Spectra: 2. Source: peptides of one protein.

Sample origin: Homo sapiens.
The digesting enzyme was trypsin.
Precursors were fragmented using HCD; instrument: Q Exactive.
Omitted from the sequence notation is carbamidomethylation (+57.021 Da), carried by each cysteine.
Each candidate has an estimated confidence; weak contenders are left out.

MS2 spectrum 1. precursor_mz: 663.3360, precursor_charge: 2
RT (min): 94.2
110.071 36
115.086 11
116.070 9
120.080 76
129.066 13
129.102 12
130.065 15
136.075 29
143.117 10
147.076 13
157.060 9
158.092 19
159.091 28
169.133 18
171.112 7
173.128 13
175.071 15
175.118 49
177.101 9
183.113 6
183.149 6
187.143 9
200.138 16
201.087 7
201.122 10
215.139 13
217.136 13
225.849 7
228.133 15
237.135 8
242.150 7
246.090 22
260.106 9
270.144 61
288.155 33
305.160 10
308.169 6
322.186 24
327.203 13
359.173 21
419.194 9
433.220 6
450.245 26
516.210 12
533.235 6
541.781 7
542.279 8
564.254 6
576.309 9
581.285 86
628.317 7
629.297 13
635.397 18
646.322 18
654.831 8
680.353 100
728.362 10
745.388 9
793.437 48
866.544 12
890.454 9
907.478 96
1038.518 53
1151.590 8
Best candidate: SSLMNLVMQFR [99%]
Identified fragments: y1 +R = 175.118; y2 +F = 322.186; y3 +Q = 450.245; y4 +M = 581.285; y5 +V = 680.353; y6 +L = 793.437; y7 +N = 907.478; y8 +M = 1038.518; y9^2+ +L = 576.309; b2 +SS = 175.071; b3 +L = 288.155; b4 +M = 419.194; b5 +N = 533.235; b6 +L = 646.322; b7 +V = 745.388; y1-NH3 = 158.092; y2-NH3 = 305.160; y3-NH3 = 433.220; y4-NH3 = 564.254; y7-NH3 = 890.454; b2-H2O = 157.060; b3-H2O = 270.144; b5-NH3 = 516.210; b6-NH3 = 629.297; b7-NH3 = 728.362; a2 = 147.076; int. SL-CO = 173.128; int. SL-H2O = 183.113; int. NL-CO = 200.138; int. SL = 201.122; int. NL = 228.133; int. MN = 246.090; int. MQ = 260.106; int. NLV = 327.203; int. LMN = 359.173; Imm-F = 120.080

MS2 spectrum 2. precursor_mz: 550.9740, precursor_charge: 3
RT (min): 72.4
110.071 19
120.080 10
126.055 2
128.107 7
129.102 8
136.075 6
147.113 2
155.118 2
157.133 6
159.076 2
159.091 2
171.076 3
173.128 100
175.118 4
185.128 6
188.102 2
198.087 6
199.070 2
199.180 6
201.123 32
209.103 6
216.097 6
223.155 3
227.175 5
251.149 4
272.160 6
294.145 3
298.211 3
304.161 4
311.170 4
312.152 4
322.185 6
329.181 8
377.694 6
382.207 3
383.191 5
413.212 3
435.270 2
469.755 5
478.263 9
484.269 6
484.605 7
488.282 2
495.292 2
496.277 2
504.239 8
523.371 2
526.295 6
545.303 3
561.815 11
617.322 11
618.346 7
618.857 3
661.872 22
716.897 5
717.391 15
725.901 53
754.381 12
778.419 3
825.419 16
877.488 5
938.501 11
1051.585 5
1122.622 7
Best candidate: TVQSIALLAHLAERE [99%]
Identified fragments: y2 +RE = 304.161; y4 +AE = 504.239; y5 +L = 617.322; y6 +H = 754.381; y6^2+ = 377.694; y7 +A = 825.419; y7^2+ = 413.212; y8 +L = 938.501; y8^2+ = 469.755; y9 +L = 1051.585; y9^2+ = 526.295; y10 +A = 1122.622; y10^2+ = 561.815; y12^2+ +SI = 661.872; y13^2+ +Q = 725.901; y13^3+ = 484.269; b2 +TV = 201.123; b3 +Q = 329.181; y13-H2O^2+ = 716.897; y13-NH3^2+ = 717.391; b3-H2O = 311.170; b3-NH3 = 312.152; a2 = 173.128; precursor-NH3^3+ = 545.303; int. IA-CO = 157.133; int. IA = 185.128; int. QS-CO = 188.102; int. QS-H2O = 198.087; int. LL-CO = 199.180; int. AH = 209.103; int. QS = 216.097; int. HL-CO = 223.155; int. LL = 227.175; int. HL = 251.149; int. SIA = 272.160; int. IAL = 298.211; int. LAH = 322.185; int. LLAH = 435.270; Imm-H = 110.071; y13^3+ iso1 = 484.605

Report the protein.
Chromatin-remodeling ATPase INO80 (INO80, Q9ULG1).